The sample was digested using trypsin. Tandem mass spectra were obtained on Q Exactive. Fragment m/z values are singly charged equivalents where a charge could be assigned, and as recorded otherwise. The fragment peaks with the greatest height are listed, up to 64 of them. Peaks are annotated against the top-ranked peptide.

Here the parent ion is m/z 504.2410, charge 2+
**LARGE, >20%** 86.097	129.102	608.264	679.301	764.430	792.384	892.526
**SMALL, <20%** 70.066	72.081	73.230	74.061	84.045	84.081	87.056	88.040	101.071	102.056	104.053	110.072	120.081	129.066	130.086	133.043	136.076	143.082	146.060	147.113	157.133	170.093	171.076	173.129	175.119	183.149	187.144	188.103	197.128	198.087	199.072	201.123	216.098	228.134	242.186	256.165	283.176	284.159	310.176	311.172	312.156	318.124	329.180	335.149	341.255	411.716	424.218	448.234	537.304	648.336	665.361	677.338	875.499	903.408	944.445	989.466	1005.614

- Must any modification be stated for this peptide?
  Yes. Mods: carbamidomethylation on C5 and carbamidomethylation on C7.

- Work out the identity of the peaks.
  175.119  y1 +R
335.149  y2 +C[+57.0215]
448.234  y3 +I
608.264  y4 +C[+57.0215]
679.301  y5 +A
792.384  y6 +L
216.098  b2 +NT
329.180  b3 +L
318.124  y2-NH3
198.087  b2-H2O
199.072  b2-NH3
311.172  b3-H2O
312.156  b3-NH3
87.056  a1
188.103  a2
74.061  imm T
86.097  imm L/I
133.043  imm C(cam)

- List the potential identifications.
  NTLAC[+57.0215]IC[+57.0215]R - 99%